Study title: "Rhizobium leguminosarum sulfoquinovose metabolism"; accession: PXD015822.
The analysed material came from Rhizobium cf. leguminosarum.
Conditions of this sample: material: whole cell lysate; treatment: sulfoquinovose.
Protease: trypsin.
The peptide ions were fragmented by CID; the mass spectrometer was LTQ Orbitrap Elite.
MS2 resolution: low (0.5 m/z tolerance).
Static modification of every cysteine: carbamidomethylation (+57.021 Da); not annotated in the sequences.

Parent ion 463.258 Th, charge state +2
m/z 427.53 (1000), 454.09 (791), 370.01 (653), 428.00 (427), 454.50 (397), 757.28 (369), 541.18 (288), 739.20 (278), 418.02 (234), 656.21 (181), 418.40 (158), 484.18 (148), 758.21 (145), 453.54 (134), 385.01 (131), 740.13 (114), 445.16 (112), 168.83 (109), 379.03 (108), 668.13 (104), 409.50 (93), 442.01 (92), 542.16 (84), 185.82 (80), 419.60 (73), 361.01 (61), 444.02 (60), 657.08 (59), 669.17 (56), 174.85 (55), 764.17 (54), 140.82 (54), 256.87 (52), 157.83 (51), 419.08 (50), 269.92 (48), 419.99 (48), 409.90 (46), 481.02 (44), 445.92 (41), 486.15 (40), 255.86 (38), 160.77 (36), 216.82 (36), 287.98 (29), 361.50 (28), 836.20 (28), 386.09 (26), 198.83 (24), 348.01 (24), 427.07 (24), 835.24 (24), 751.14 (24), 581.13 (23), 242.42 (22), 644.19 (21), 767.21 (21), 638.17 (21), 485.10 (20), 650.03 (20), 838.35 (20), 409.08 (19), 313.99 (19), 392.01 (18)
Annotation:
ion	m/z
y1 +R	174.85
y2 +I	287.98
y4 +PV	484.18
y5 +G	541.18
y6 +D	656.21
y7 +T	757.28
y7++	379.03
y8++ +P	427.53
b2 +AP	168.83
b3 +T	269.92
b4 +D	385.01
b5 +G	442.01
y7-H2O	739.20
p-H2O++	454.09
b4 isotope	386.09
y4 isotope	485.10
y5 isotope	542.16
y6 isotope	657.08
y7-H2O isotope	740.13
y7 isotope	758.21
Proposed peptide: APTDGPVIR (0.99)
Explained intensity: 53%; Order not shown by the fragments: P6-V7